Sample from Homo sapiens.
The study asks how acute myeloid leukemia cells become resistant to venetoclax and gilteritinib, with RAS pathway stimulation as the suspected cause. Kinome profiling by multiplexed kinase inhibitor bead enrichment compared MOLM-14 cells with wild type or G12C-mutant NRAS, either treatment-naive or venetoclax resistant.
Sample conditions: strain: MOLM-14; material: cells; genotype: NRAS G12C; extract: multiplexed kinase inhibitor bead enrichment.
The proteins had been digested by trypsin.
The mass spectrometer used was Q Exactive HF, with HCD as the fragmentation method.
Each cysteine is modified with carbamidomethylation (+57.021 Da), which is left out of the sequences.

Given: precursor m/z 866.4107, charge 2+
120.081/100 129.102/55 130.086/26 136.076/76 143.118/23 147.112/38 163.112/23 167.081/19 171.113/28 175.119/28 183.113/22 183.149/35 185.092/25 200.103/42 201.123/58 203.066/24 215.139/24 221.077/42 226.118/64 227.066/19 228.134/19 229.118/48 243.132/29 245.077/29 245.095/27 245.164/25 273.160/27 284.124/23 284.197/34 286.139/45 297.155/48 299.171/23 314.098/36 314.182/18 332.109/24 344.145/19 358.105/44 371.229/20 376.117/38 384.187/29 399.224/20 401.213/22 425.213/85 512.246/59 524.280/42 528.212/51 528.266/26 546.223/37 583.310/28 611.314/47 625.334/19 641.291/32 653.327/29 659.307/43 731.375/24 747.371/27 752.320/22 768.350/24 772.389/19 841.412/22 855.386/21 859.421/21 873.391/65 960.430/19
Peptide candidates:
1. EMDLGLLSPQAQVEDS	0.90
Error: +2.1 ppm; Share of listed intensity explained: 41%; Source protein: Receptor-type tyrosine-protein kinase FLT3 (FLT3, P36888); Species: Homo sapiens; Observed mass: 1730.807 Da
Matched peaks:
ion	m/z
y2-H2O	203.066
y2	221.077
internal LGL	284.197
internal DLG	286.139
internal PQA	297.155
internal AQV	299.171
y3-H2O	332.109
internal VED	344.145
b3-H2O	358.105
internal GLLS	371.229
b3	376.117
internal SPQA	384.187
internal DLGL	399.224
internal PQAQ	425.213
internal PQAQV	524.280
b5-H2O	528.212
b5	546.223
b6-H2O	641.291
internal PQAQVE	653.327
b6	659.307
b7	772.389
b8-H2O	841.412
y8-H2O	855.386
b8	859.421
y8	873.391
y9	960.430